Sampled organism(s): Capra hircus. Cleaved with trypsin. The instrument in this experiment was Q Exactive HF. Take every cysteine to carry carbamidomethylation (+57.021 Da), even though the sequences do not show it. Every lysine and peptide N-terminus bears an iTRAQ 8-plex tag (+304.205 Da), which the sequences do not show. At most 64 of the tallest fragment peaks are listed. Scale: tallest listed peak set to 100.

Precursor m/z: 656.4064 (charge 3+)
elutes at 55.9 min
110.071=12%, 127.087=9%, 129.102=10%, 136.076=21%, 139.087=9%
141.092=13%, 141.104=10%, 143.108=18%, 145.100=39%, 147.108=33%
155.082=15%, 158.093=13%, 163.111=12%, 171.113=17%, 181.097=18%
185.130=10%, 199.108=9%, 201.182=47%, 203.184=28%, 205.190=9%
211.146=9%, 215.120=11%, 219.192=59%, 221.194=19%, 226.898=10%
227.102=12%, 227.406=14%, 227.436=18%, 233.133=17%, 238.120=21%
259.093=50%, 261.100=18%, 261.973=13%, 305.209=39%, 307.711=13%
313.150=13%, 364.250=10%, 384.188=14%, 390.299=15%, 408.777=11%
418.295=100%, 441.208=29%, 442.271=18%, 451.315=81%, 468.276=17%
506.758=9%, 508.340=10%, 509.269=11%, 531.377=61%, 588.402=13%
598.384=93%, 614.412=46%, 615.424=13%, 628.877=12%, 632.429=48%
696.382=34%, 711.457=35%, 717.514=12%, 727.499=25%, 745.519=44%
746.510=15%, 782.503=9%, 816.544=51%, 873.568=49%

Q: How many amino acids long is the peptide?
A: 13 residues in total.

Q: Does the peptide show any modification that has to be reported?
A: None.

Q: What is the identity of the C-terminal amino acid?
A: Lysine, i.e. K.

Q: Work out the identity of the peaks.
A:
y1 451.315
y2 598.384
y3 711.457
y4 782.503
b1 418.295
b2 531.377
b3 632.429
b4 745.519
b5 816.544
b6 873.568
b3-H2O 614.412
b4-H2O 727.499
a1 390.299
a4 717.514
internal GP-CO 127.087
internal GP 155.082
internal PT-CO 171.113
internal PT-H2O 181.097
internal LA 185.130
internal PT 199.108
internal PTN 313.150
internal PTNA 384.188
whole tag 305.209

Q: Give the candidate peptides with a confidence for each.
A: IITLAGPTNAIFK [confident]

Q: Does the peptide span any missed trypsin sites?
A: Count: 0.